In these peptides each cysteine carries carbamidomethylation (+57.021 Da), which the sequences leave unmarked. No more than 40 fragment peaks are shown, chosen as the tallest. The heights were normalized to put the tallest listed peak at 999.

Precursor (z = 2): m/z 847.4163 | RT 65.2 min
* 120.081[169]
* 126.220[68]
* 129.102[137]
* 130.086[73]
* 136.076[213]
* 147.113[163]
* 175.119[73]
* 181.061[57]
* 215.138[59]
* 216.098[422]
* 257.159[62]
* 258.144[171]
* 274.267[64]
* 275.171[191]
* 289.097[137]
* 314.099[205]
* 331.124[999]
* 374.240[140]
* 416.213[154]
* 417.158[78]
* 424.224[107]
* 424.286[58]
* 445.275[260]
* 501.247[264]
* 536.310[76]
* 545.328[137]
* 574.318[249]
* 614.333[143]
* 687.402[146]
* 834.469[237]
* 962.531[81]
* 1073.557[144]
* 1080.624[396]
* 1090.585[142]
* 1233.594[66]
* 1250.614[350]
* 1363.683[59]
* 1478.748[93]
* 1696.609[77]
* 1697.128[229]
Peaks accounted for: 120.08 (immonium F), 129.10 (y(1)-H2O), 130.09 (y(1)-NH3), 147.11 (y(1)), 216.10 (b(2)), 257.16 (y(2)-H2O), 258.14 (y(2)-NH3), 275.17 (y(2)), 289.10 (int CQ), 314.10 (b(3)-NH3), 331.12 (b(3)), 374.24 (y(3)), 445.28 (y(4)), 574.32 (y(5)), 687.40 (y(6)), 834.47 (y(7)), 962.53 (y(8)), 1073.56 (y(9)-NH3), 1090.59 (y(9)), 1233.59 (y(10)-NH3), 1250.61 (y(10)), 1363.68 (y(11))
Possible sequences:
- SQDICQQFLEAVQK (high, 99%)
Modified residues: only the fixed ones
Residues whose order the peaks leave open: S1-Q2

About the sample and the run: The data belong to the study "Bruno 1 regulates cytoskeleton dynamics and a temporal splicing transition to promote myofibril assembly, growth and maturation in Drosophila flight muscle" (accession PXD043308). Sample organism: Drosophila melanogaster. The study examines how the CELF family RNA-binding protein Bruno 1 (Bru1) controls myofibril assembly, growth and maturation and a developmental splicing transition in Drosophila indirect flight muscle. Whole-proteome label-free mass spectrometry compared control (w1118) and bru1 mutant (bru1M2) flight muscle at 72 h after puparium formation and in 1-day adults, with 4 biological replicates per genotype, alongside mRNA-Seq. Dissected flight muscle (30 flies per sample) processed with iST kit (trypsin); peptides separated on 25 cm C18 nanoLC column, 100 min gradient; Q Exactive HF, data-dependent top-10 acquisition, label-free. Sample details: material: flight muscle. The peptides result from digestion with trypsin. Setup: Q Exactive HF, HCD.